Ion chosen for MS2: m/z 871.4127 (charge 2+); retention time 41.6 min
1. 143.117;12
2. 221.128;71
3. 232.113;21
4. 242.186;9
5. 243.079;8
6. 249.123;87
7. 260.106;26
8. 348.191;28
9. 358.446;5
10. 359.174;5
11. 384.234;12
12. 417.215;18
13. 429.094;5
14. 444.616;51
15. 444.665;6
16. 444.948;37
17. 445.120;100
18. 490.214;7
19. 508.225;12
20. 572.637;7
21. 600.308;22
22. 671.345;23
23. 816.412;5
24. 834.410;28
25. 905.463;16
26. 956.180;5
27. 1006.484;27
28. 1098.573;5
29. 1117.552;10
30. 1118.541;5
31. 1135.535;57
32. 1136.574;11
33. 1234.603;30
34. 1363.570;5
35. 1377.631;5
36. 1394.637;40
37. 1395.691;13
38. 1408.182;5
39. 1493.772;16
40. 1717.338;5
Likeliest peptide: TFVC(cam)VETAYASETQK(+8)
Probability: 99%
Modifications: carbamidomethylation on C4 and a heavy SILAC label on K15
Elemental formula: C69[13C]6H116N16[15N]2O27S
Cleavages seen: 9 of 14
Protein match: Putative glucose-6-phosphate 1-epimerase (yeaD, P39173)
Location: 262-276
Organism: Escherichia coli
Neutral mass: 1740.811 Da
Residues whose order the peaks leave open: T1-F2, T7-A8, S11-E12, T13-K15
Assignments:
* 221.128 = a2
* 232.113 = internal-VC(cam)-CO
* 249.123 = b2
* 260.106 = internal-VC(cam)
* 348.191 = b3
* 359.174 = internal-VC(cam)V
* 384.234 = y3
* 490.214 = b4-H2O
* 508.225 = b4
* 600.308 = y5
* 671.345 = y6
* 834.410 = y7
* 1006.484 = y9
* 1135.535 = y10
* 1234.603 = y11
* 1394.637 = y12

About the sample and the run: Sample source (organism): Escherichia coli. Protein cleavage by trypsin. The instrument in this experiment was LTQ Orbitrap Elite; ions were fragmented by HCD.